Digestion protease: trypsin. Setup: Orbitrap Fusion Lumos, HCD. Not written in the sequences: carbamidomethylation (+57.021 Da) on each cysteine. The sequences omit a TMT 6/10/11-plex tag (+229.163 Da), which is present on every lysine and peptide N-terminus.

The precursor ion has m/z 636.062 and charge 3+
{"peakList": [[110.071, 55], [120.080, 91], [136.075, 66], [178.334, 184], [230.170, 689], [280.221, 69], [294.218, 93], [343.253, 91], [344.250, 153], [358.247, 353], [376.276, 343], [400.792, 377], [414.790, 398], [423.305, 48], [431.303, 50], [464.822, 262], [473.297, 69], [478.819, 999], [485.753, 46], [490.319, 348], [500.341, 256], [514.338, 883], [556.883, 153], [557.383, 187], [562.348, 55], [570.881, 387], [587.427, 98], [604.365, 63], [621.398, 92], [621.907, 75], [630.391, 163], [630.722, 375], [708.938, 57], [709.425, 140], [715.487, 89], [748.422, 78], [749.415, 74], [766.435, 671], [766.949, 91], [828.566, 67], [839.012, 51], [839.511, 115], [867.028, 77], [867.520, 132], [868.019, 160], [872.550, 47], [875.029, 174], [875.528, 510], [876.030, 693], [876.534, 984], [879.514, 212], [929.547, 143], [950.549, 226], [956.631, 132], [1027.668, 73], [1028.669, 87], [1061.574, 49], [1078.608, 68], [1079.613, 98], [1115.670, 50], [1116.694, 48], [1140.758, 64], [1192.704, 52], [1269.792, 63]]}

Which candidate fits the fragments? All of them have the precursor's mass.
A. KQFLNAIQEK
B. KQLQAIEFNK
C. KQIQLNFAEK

Best fit: B

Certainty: 0.99
What each peak is:
376.276  y1
490.319  y2
766.435  y4
879.514  y5
950.549  y6
1078.608  y7
587.427  b1
294.218  b1++
715.487  b2
358.247  b2++
828.566  b3
414.790  b3++
956.631  b4
478.819  b4++
1027.668  b5
514.338  b5++
1140.758  b6
570.881  b6++
1269.792  b7
708.938  b8++
473.297  y2-NH3
748.422  y4-H2O
1061.574  y7-NH3
630.391  precursor-NH3+++
120.080  immonium F
230.170  tag ion
1028.669  b5 iso1